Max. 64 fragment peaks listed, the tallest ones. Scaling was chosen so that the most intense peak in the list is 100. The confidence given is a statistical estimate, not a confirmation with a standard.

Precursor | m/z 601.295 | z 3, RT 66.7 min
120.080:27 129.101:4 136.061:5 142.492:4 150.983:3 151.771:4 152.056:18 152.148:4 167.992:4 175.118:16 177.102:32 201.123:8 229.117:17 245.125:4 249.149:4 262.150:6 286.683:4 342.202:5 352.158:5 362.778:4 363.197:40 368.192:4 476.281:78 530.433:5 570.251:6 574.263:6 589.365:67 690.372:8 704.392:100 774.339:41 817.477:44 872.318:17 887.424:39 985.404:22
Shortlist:
  GFGS[Phospho]DKEAILDIITSR | 0.99
Modifications: phosphorylation on S4
Formula: C75H125N20O29P
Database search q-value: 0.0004
Protein: Annexin A6 (ANXA6, P08133)
Position in protein: 35-50
Observed mass: 1800.863 Da
Peak identities: y1 175.118 | y2 262.150 | y3 363.197 | y4 476.281 | y5 589.365 | y6 704.392 | y7 817.477 | b8 872.318 | b9 985.404 | y2-NH3 245.125 | b6-H3PO4 574.263 | b7-H3PO4++ 352.158 | b8-H3PO4 774.339 | b9-H3PO4 887.424 | a2 177.102 | int LD-CO 201.123 | int LD 229.117 | int ILD 342.202 | F immonium 120.080

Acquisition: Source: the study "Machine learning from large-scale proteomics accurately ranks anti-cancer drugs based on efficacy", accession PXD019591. The sample originates from Homo sapiens. The sample: material: cancer cell line. Peptides were produced with trypsin as the protease. Note that the instrument was Q Exactive Plus.